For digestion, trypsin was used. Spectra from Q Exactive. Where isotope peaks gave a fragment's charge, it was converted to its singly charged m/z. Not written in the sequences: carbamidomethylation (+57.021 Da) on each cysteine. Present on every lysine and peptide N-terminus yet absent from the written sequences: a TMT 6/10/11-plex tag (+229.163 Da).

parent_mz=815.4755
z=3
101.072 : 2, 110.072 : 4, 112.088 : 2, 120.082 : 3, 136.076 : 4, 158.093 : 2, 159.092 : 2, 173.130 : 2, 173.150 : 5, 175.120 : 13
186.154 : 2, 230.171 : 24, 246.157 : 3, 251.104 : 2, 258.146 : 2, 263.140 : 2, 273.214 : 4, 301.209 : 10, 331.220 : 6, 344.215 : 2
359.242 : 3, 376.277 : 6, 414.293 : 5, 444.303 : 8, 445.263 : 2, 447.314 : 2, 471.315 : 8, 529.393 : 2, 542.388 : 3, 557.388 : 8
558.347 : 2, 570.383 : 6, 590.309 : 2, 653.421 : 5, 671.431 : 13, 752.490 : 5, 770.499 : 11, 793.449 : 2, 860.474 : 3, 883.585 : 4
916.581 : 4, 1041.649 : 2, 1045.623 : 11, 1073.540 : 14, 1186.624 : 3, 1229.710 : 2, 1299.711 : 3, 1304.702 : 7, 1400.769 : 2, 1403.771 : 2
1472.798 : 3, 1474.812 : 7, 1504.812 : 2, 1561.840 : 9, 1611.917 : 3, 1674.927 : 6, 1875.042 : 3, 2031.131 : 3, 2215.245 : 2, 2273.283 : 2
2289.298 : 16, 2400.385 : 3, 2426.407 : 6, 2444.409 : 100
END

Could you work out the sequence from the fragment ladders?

The precursor has m/z 815.4755 and charge 3+, which gives a neutral mass of 2443.405 Da.

Reading the y ions from the C-terminus, with water plus a proton (19.018) as the start:
y1 175.120: +156.102 = R
y2 246.157: +71.037 = A
y3 359.242: +113.085 = L/I
y 916.581: +557.339 = residues left unassigned
y 1045.623: +129.042 = E
y 1304.702: +259.079 = residues left unassigned
y 1403.771: +99.069 = V
y 1504.812: +101.041 = T
y 1561.840: +57.028 = G
y 1674.927: +113.087 = L/I
y 1875.042: +200.115 = possibly L/I + S, or T + V (order not shown)
y 2031.131: +156.089 = possibly R, or G + V (order not shown)
Mass difference, last y ion to MH+: 413.28 = possibly A + L/I, after taking off the terminal +229.16 (order not shown)

b series, read from the N-terminus, beginning at a proton (1.007):
b1 301.209: +300.202 = A with the terminal +229.16
b2 414.293: +113.084 = L/I
b3 471.315: +57.022 = G
b4 570.383: +99.068 = V
b5 671.431: +101.048 = T
b6 770.499: +99.068 = V
b7 883.585: +113.086 = L/I
b9 1041.649: +158.064 = possibly A + S, or G + T (order not shown)

Partial sequence: ALGVTVLGTV[259.079]E[557.339]LAR. Mass does not tell L from I, so L stands for either.

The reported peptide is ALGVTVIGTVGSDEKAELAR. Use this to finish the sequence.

- GSD: calculated 259.080, observed 259.079
- K(+229.16)AE: calculated 557.338, observed 557.339
Whole peptide: calculated 2443.405 Da, measured 2443.405.

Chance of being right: 99%
Ions assigned: 2444.41: parent; 230.17: cleaved tag; 671.43: b5; 175.12: y1; 770.50: b6; 1045.62: y7; 301.21: b1; 1561.84: y13; 471.32: b3; 1304.70: y10; 570.38: b4; 1674.93: y14; 414.29: b2; 752.49: b6-H2O; 653.42: b5-H2O; 273.21: a1; 883.59: b7; 916.58: y6; 359.24: y3; 1875.04: y16; 2031.13: y18; 246.16: y2; 542.39: a4; 1504.81: y12; 1403.77: y11; 158.09: y1-NH3; 112.09: imm R-NH3; 558.35: internal EKA; 1041.65: b9; 258.15: internal GVT